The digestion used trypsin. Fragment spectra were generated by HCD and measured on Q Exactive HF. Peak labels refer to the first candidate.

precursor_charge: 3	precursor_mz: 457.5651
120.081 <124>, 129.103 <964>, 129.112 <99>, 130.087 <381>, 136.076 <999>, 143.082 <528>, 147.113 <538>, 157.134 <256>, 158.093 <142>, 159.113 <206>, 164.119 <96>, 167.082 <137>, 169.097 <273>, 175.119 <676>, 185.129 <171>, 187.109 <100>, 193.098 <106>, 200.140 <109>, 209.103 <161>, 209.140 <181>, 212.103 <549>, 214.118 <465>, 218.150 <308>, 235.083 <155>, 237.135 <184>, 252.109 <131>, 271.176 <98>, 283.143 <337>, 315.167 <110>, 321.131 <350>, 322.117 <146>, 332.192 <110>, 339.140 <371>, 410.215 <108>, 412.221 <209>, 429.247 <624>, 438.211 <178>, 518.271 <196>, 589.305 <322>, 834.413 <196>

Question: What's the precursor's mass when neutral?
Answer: Neutral mass = 3 × (m/z − 1.00728) = 1369.673 Da.

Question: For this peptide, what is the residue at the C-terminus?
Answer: Lysine (K).

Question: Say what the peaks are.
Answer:
ion	m/z
y_1	147.113
y_2	218.150
y_3	332.192
y_4	429.247
y_8	834.413
b_2	187.109
b_4	438.211
y_1-H2O	129.103
y_1-NH3	130.087
y_2-H2O	200.140
y_3-NH3	315.167
y_4-NH3	412.221
b_2-H2O	169.097
b_3-H2O	283.143
a_2	159.113
a_4	410.215
int. HV-CO	209.140
int. NP	212.103
int. HV	237.135
int. NH	252.109
int. SNH-H2O	321.131
int. SNH	339.140
immonium Y	136.076

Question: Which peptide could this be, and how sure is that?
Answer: VSNHVGYANPNAK - very high